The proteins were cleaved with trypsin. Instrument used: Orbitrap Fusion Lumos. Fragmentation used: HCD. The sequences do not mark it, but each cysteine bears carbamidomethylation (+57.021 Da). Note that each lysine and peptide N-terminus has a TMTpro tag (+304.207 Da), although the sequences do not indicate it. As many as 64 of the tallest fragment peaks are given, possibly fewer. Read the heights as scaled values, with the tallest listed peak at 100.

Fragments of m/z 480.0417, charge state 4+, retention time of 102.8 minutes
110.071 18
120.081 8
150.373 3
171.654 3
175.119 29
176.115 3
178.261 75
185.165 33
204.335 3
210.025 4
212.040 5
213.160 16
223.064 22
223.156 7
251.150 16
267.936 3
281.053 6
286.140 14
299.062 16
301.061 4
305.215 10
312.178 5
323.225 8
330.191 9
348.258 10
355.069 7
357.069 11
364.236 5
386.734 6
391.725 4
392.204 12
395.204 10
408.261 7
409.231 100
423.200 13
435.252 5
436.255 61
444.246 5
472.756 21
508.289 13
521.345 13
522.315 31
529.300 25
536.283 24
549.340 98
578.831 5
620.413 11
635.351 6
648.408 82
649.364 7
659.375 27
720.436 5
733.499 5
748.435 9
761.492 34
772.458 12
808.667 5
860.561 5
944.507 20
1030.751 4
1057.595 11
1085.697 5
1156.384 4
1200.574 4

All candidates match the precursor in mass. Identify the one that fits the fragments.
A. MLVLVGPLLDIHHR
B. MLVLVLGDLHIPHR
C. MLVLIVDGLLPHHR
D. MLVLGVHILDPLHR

Answer: B
Count of matched b and y ions: 10 for A, 19 for B, 13 for C and 8 for D.

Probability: 0.99
Assignments: 110.071 = immonium H; 175.119 = y1; 185.165 = internal LV-CO; 213.160 = internal LV; 223.156 = internal LH-CO; 251.150 = internal LH; 286.140 = internal LGD; 305.215 = whole tag; 312.178 = y2; 330.191 = y5++; 364.236 = internal LHI; 386.734 = y6++; 392.204 = y3-NH3; 408.261 = a1; 409.231 = y3; 423.200 = internal GDLH; 436.255 = b1; 444.246 = y7++; 472.756 = y8++; 521.345 = a2; 522.315 = y4; 529.300 = y9++; 549.340 = b2; 578.831 = y10++; 620.413 = a3; 648.408 = b3; 659.375 = y5; 733.499 = a4; 761.492 = b4; 772.458 = y6; 860.561 = b5; 944.507 = y8; 1057.595 = y9